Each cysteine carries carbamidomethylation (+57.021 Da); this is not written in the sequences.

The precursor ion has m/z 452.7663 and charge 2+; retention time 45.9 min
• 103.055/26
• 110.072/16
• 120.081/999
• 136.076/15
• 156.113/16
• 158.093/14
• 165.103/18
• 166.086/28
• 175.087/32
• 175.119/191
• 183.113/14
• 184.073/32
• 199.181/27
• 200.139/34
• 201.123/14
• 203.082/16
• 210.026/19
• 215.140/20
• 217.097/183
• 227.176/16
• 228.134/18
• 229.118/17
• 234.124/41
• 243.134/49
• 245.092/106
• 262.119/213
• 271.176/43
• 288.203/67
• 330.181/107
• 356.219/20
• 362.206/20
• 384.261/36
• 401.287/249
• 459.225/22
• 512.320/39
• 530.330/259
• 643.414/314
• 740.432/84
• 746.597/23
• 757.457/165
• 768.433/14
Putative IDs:
- FNIELIR	98%
Modified residues: none
Calculated monoisotopic mass: 903.5178 Da
Precursor error: +0.3 ppm
Measured neutral mass: 903.518 Da
What each peak is:
mz,ion
120.081,imm(F)
158.093,y1-NH3
175.119,y1
199.181,int. LI-CO
200.139,int. NI-CO
215.140,int. IE-CO
227.176,int. LI
228.134,int. NI
234.124,a2
243.134,int. IE
245.092,b2-NH3
262.119,b2
271.176,y2-NH3
288.203,y2
356.219,int. IEL
384.261,y3-NH3
401.287,y3
512.320,y4-H2O
530.330,y4
643.414,y5
740.432,y6-NH3
757.457,y6

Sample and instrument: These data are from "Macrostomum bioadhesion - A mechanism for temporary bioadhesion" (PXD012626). The biological material was derived from Macrostomum lignano. Sample conditions: strain: DV1; material: tail tissue; extract: deglycosylated. The protein sample was treated with trypsin for digestion. Instrument: Q Exactive; fragmentation: HCD.